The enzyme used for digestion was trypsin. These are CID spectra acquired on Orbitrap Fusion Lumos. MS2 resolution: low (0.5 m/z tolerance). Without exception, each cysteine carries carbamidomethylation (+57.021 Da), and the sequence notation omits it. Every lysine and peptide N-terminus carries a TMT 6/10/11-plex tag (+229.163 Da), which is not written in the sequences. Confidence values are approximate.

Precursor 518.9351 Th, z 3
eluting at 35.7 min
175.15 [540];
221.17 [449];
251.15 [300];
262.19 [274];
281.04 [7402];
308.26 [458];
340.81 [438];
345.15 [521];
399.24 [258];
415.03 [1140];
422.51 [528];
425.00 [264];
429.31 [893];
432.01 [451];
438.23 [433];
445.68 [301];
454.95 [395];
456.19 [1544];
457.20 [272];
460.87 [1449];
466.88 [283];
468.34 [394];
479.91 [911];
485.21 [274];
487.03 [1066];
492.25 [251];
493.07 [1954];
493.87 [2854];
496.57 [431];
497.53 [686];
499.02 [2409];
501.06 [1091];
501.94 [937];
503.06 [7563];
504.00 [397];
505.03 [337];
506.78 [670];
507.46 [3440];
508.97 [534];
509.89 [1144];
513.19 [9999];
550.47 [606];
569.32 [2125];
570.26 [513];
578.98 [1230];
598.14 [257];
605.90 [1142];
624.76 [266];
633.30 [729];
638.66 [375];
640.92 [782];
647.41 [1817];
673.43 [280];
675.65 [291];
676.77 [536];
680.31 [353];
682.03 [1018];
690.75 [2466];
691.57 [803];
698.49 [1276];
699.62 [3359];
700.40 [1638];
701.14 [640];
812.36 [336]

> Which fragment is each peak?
{"y1 +R": 175.15, "y2 +S": 262.19, "y3 +H": 399.24, "y4 +G": 456.19, "y5 +L": 569.32, "y6 +E": 698.49, "y7 +N": 812.36, "y10²⁺ +RNQ": 605.90, "b1 +D": 345.15, "b5²⁺": 429.31, "b6²⁺ +E": 493.87, "b7²⁺ +L": 550.47, "b8²⁺ +G": 578.98, "b9²⁺ +H": 647.41, "b10²⁺ +S": 690.75, "y4-H2O": 438.23, "b10-H2O²⁺": 682.03, "prec-H2O³⁺": 513.19, "y4 M+1": 457.20, "y5 M+1": 570.26}

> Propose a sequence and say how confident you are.
#1 DRNQNELGHSR (prob. 0.99)

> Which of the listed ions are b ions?
b1, b5, b6, b7, b8, b9 and b10.